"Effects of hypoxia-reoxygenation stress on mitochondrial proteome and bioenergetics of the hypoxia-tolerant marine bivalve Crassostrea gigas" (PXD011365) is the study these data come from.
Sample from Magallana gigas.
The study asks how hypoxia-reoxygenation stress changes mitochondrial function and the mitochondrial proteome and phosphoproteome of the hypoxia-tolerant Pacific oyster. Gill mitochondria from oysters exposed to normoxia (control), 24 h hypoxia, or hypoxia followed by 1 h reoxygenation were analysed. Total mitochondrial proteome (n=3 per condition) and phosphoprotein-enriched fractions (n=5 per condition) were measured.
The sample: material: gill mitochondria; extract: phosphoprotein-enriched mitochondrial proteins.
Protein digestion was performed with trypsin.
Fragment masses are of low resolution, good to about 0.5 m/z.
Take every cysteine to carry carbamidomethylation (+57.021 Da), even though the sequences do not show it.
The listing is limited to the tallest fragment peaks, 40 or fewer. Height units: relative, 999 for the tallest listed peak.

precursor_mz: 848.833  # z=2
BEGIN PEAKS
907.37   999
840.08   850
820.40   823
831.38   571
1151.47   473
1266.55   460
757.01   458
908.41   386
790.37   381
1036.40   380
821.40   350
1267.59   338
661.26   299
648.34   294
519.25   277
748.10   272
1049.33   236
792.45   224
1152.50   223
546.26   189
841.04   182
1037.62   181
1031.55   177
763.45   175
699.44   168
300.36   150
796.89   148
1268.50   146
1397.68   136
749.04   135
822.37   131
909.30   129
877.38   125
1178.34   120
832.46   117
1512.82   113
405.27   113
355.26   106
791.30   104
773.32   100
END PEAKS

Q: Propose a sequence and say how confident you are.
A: LADMDDESGDENTER
Est. probability: 0.99

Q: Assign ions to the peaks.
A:
mz,ion
405.27,y3
519.25,y4
648.34,y5
763.45,y6
820.40,y7
907.37,y8
1036.40,y9
1151.47,y10
1266.55,y11
1397.68,y12
699.44,y12^2
757.01,y13^2
792.45,y14^2
300.36,b3
546.26,b5
661.26,b6
790.37,b7
877.38,b8
1049.33,b10
1178.34,b11
840.08,precursor-18^2
791.30,b7 13C
821.40,y7 13C
908.41,y8 13C
1152.50,y10 13C
1267.59,y11 13C

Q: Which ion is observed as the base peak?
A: m/z 907.37: y8, the last 8 residues (SGDENTER), charge 1+.

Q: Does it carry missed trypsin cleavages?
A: Missed sites: 0.

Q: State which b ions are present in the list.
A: b3, b5, b6, b7, b8, b10 and b11.

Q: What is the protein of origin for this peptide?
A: Transporter (CGI_10011255, K1RLB2), residues 15 to 29.